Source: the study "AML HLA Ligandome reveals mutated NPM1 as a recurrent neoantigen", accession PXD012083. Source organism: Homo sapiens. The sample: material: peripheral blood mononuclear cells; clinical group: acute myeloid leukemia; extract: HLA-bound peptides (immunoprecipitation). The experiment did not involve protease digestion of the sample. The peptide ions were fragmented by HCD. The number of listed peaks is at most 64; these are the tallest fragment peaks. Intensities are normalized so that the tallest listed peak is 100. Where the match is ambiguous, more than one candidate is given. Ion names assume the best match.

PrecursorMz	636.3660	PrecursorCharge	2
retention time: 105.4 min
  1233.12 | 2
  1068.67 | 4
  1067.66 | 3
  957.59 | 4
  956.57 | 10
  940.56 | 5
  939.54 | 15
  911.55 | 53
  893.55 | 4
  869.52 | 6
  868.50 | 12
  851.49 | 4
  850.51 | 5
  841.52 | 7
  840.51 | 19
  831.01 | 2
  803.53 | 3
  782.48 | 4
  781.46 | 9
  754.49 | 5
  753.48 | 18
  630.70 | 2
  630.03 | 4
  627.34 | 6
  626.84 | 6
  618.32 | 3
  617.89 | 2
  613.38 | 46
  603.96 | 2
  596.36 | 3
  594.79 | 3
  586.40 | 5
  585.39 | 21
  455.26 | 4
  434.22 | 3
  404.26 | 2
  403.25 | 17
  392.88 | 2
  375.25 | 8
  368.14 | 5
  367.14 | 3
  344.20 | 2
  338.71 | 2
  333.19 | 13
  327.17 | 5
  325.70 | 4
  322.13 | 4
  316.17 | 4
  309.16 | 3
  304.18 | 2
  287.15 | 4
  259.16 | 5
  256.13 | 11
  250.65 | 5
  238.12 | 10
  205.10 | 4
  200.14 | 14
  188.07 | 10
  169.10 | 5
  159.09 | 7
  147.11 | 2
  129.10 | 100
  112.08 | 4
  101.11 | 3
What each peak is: 911.55 (a9), 613.38 (b5), 585.39 (a5), 840.51 (a8), 753.48 (a7), 403.25 (b3), 939.54 (b9), 333.19 (y2), 868.50 (b8), 256.13 (internal PAS), 238.12 (internal PAS-H2O), 781.46 (b7), 375.25 (a3), 159.09 (imm(W)), 205.10 (y1), 316.17 (y2-NH3), 287.15 (b2-NH3), 455.26 (internal PASAK), 851.49 (b8-NH3), 101.11 (imm(K)), 596.36 (b5-NH3), 304.18 (b2)
Sequence: RFVPLPASAKW (confident, 99%)
Modified residues: none; Error: -0.9 ppm; Bond coverage: 7 of 10; Protein: Tapasin (TAPBP, O15533); Protein positions: 95-105; Protein's organism: Homo sapiens; Precursor neutral mass: 1270.717 Da; Order not shown by the fragments: R1-F2, P4-L5, P6-A7